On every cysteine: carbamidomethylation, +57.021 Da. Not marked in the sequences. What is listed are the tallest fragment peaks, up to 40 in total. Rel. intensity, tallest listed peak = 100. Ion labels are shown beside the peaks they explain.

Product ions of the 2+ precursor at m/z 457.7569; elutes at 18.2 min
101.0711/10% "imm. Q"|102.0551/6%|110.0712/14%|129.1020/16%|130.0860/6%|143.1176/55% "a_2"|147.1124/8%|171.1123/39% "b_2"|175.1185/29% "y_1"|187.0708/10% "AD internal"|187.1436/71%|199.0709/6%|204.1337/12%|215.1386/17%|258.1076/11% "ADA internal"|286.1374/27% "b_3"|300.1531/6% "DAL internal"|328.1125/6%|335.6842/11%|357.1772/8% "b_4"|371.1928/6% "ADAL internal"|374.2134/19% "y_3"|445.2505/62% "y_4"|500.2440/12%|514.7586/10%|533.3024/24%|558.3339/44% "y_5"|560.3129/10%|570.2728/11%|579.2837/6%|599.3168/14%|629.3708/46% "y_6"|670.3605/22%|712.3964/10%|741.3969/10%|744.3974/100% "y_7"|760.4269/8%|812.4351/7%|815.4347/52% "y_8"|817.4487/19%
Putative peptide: VADALAAQR (confidence 99%)
Modifications: none; Monoisotopic mass: 913.4981 Da; Bonds covered: 7 of 8; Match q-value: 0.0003; Protein match: Stomatin-like protein 2, mitochondrial (LOC116297468, A0A6P8IA31); Protein positions: 272-280; Precursor neutral mass: 913.499 Da; Order taken from the database: A7-Q8
Probably co-isolated: TIESEAAHGTVTR, charge 3, m/z 457.90; its peaks: b_2 215.1386, y_5 533.3024, y_6 670.3605, y_7 741.3969, y_8 812.4351

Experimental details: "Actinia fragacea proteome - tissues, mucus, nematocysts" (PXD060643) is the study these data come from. Material from Actinia fragacea was analysed. Protein digestion was performed with trypsin. Tandem mass spectra were obtained on Q Exactive HF.